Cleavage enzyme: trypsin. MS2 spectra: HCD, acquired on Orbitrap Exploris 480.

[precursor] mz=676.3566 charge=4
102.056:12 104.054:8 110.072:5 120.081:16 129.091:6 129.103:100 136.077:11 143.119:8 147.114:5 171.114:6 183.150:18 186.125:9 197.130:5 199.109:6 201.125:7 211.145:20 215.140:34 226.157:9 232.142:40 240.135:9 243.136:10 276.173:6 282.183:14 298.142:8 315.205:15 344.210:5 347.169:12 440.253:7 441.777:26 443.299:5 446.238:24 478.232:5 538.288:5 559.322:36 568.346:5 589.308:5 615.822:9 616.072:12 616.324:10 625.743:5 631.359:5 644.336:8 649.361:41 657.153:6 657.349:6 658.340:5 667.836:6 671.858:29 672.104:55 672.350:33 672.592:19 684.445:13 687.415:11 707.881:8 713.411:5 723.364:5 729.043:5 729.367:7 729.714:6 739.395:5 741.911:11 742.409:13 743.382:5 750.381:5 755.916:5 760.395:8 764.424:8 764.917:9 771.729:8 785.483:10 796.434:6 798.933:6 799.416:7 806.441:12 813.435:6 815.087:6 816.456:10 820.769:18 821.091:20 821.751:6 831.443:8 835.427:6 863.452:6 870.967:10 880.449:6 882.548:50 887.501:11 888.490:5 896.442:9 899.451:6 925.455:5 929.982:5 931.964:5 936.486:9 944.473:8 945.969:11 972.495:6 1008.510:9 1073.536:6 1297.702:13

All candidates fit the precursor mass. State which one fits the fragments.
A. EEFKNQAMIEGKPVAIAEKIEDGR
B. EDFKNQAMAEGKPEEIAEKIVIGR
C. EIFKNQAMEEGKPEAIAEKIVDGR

C; EIFKNQAMEEGKPEAIAEKIVDGR.

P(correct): 99%
Explained peaks: [(232.142, "y2"), (347.169, "y3"), (446.238, "y4"), (559.322, "y5"), (687.415, "y6"), (344.210, "y6(2+)"), (816.456, "y7"), (887.501, "y8"), (1297.702, "y12"), (649.361, "y12(2+)"), (713.411, "y13(2+)"), (741.911, "y14(2+)"), (806.441, "y15(2+)"), (870.967, "y16(2+)"), (936.486, "y17(2+)"), (729.043, "y20(3+)"), (771.729, "y21(3+)"), (820.769, "y22(3+)"), (615.822, "y22(4+)"), (243.136, "b2"), (760.395, "b6"), (831.443, "b7"), (1008.510, "b18(2+)"), (799.416, "y7-17"), (743.382, "b6-17"), (813.435, "b7-18"), (944.473, "b8-18"), (899.451, "b16-18(2+)"), (102.056, "a1"), (215.140, "a2"), (671.858, "precursor-18(4+)"), (672.104, "precursor-17(4+)"), (186.125, "internal GK"), (226.157, "internal KP"), (276.173, "internal FK"), (298.142, "internal PEA"), (104.054, "immonium M"), (120.081, "immonium F"), (616.072, "y22(4+)+i"), (616.324, "y22(4+)+2i"), (672.350, "precursor-17(4+)+i"), (742.409, "y14(2+)+i")]